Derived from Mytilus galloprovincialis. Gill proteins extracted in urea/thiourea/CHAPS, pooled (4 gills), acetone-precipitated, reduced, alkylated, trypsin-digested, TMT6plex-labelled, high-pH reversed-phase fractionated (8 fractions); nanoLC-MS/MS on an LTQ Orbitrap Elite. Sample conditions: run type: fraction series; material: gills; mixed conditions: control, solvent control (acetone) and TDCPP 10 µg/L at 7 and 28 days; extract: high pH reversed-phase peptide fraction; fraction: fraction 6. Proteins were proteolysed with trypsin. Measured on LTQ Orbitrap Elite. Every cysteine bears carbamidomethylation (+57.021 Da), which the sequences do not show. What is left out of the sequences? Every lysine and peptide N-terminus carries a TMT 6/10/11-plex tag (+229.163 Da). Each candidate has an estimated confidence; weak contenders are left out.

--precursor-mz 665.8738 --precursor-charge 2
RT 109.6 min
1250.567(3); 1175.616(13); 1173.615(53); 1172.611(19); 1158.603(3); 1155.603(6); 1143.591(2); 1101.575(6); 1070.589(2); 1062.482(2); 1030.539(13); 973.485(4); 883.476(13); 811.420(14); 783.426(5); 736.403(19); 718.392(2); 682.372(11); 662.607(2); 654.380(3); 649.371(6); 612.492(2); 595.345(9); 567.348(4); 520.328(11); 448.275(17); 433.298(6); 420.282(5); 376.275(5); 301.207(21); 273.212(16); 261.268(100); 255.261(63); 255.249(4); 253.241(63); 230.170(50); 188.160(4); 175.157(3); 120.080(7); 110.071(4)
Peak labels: 376.275 (y1 +K), 433.298 (y2 +G), 520.328 (y3 +S), 649.371 (y4 +E), 736.403 (y5 +S), 883.476 (y6 +F), 1030.539 (y7 +F), 301.207 (b1 +A), 448.275 (b2 +F), 595.345 (b3 +F), 682.372 (b4 +S), 811.420 (b5 +E), 718.392 (y5-H2O), 273.212 (a1), 420.282 (a2), 567.348 (a3), 654.380 (a4), 783.426 (a5), 120.080 (immonium F), 230.170 (cleaved tag)
ID: AFFSESGK (very strong, 99%)
Modified residues: only the fixed ones; Calculated monoisotopic mass: 1329.7334 Da; Mass error: -0.3 ppm; Backbone bonds with an ion: 7 of 7; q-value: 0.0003; Protein: SHSP domain-containing protein (MGAL_10B055781, A0A8B6ETN9); Residues: 330-337; Protein's organism: Mytilus galloprovincialis; Precursor neutral mass: 1329.733 Da